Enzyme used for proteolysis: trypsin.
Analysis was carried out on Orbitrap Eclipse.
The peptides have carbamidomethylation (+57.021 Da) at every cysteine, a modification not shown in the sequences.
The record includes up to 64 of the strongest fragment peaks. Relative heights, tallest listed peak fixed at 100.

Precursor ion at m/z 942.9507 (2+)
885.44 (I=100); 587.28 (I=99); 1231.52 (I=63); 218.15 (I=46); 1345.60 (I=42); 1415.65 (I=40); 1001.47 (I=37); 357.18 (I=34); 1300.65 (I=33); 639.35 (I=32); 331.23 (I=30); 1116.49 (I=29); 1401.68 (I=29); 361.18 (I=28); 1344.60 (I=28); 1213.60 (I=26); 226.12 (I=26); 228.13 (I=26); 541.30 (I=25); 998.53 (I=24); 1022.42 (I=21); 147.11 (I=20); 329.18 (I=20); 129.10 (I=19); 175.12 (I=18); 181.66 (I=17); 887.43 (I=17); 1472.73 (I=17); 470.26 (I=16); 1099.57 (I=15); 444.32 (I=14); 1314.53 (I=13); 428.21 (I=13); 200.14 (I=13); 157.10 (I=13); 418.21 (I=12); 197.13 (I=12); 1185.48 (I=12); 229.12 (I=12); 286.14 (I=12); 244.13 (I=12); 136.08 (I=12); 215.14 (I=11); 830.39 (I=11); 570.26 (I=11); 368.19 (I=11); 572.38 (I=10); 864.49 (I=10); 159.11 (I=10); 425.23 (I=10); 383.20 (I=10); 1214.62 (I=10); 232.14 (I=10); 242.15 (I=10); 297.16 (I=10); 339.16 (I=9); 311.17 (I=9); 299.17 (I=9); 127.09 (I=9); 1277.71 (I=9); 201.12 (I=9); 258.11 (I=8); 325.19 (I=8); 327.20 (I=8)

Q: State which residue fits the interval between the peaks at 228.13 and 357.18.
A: Difference 129.05, in line with glutamate (E) (residue mass 129.04).

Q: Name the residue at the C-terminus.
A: R (arginine).

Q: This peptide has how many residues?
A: 19 amino acid residues.

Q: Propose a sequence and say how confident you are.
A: AGVEIAIDDNGSGVPEGER - 0.99

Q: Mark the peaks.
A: y1 at 175.12, a3 at 200.14, internal-SGV-H2O at 226.12, b3 at 228.13, internal-SGV at 244.13, internal-GVE at 286.14, a4 at 329.18, b4-H2O at 339.16, b4 at 357.18, y3 at 361.18, b5 at 470.26, b6 at 541.30, y5-NH3 at 570.26, y5 at 587.28, y8 at 830.39, y9 at 887.43, y10 at 1001.47, y11 at 1116.49, y12 at 1231.52, y13 at 1344.60, y13 13C at 1345.60, y14 at 1415.65

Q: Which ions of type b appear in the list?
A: b3, b4, b5 and b6.

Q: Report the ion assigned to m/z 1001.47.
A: The ion observed at m/z 1001.47 is y10. It represents the last 10 residues (NGSGVPEGER), charge 1+.

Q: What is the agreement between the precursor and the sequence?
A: By calculation the m/z is 942.9503, which means an error of +0.4 ppm.

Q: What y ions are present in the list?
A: y1, y3, y5, y8, y9, y10, y11, y12, y13 and y14.